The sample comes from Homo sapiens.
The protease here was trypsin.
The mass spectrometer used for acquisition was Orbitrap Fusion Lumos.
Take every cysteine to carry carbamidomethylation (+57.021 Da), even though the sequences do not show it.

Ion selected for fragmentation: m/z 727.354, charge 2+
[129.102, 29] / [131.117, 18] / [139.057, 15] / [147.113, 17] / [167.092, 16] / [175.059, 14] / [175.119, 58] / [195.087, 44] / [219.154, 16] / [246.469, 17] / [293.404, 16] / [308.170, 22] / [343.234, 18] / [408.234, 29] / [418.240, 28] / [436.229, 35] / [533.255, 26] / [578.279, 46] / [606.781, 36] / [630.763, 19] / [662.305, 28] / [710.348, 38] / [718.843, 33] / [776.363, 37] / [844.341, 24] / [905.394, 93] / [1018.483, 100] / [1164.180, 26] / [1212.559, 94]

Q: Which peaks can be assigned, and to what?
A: y1 (175.12), y3 (418.24), y5 (662.31), y6 (776.36), y7 (905.39), y8 (1018.48), y9^2 (578.28), y10 (1212.56), y10^2 (606.78), b4 (436.23), a4 (408.23), precursor-NH3^2 (718.84), int GH-CO (167.09), int GH (195.09), int GHL (308.17)

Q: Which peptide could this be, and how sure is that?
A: LQGHLENEDKDR - 99%

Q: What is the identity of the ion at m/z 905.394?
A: Ion: y7. m/z: 905.394. Corresponds to the last 7 residues (ENEDKDR), charge 1+.